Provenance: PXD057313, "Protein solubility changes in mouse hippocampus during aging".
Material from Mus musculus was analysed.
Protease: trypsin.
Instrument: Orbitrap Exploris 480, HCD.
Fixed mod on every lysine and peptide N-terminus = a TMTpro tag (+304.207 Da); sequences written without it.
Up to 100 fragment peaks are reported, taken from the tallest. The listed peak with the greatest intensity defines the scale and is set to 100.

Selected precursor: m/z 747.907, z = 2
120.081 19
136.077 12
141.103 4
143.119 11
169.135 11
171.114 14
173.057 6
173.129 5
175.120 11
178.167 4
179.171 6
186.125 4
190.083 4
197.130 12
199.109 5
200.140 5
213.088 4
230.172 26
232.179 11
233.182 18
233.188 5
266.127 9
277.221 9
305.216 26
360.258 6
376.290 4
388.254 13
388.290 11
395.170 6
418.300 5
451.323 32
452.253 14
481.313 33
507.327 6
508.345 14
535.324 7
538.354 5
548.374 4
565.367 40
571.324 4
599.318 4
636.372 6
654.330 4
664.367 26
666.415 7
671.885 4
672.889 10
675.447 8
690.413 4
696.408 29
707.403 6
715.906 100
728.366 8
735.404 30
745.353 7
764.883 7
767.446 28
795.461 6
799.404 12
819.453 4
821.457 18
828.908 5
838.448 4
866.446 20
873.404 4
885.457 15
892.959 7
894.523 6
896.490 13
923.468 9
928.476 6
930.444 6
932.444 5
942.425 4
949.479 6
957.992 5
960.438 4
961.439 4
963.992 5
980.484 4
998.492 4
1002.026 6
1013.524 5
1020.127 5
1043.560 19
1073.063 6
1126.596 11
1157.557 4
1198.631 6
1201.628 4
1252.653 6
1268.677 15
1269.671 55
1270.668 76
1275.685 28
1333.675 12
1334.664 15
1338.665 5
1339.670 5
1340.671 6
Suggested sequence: M(ox)FEAMGGK
Match probability: 99%
PTMs: oxidation on M1
Formula: C53[13C]14H109N11[15N]4O18S2
Monoisotopic mass: 1493.7868 Da
Intensity explained: 39%
Backbone bonds with an ion: 7 of 7
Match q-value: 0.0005
Precursor neutral mass: 1493.799 Da
Order taken from the database: none
Interpreted peaks: 120.081 imm F; 305.216 tag ion; 451.323 y1; 452.253 b1; 508.345 y2; 535.324 b2-CH4SO; 565.367 y3; 571.324 a2; 599.318 b2; 664.367 b3-CH4SO; 696.408 y4; 715.906 precursor-CH4SO 2+; 728.366 b3; 735.404 b4-CH4SO; 767.446 y5; 799.404 b4; 866.446 b5-CH4SO; 896.490 y6; 923.468 b6-CH4SO; 930.444 b5; 980.484 b7-CH4SO; 1043.560 y7